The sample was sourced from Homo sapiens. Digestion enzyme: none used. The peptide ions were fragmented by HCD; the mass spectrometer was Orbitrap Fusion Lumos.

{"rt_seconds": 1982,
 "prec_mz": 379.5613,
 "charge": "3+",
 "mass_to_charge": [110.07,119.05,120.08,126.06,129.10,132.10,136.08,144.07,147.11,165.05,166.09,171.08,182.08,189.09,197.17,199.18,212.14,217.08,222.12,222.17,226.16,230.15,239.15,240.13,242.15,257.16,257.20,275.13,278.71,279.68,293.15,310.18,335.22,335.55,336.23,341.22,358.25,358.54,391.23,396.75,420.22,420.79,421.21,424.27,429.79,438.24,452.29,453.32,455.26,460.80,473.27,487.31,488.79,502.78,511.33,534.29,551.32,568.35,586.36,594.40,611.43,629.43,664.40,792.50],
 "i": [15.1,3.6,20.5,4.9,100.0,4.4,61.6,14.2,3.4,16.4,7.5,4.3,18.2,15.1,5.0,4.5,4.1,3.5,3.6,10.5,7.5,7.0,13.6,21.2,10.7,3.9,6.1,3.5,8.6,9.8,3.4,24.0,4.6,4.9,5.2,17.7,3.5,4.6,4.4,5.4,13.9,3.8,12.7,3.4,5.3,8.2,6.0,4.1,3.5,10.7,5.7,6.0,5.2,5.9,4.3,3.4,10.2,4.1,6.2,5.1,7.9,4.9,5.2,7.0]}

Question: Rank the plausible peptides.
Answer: {"DTKKILQKY": "99%"}

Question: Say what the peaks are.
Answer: 136.08 is imm. Y | 182.08 is y1 | 189.09 is a2 | 217.08 is b2 | 293.15 is y2-NH3 | 310.18 is y2 | 341.22 is b6-H2O(2+) | 358.25 is int. TKK | 396.75 is y6(2+) | 420.22 is y3-H2O | 421.21 is y3-NH3 | 438.24 is y3 | 452.29 is y7-NH3(2+) | 455.26 is b4-H2O | 460.80 is y7(2+) | 473.27 is b4 | 511.33 is y8(2+) | 534.29 is y4-NH3 | 551.32 is y4 | 568.35 is b5-H2O | 586.36 is b5 | 664.40 is y5 | 792.50 is y6

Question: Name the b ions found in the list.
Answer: b2, b4 and b5.

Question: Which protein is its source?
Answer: UTP--glucose-1-phosphate uridylyltransferase (UGP2, Q16851), residues 170 to 178.

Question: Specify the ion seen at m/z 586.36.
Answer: m/z: 586.36 | Ion: b5 | Description: the first 5 residues (DTKKI), charge 1+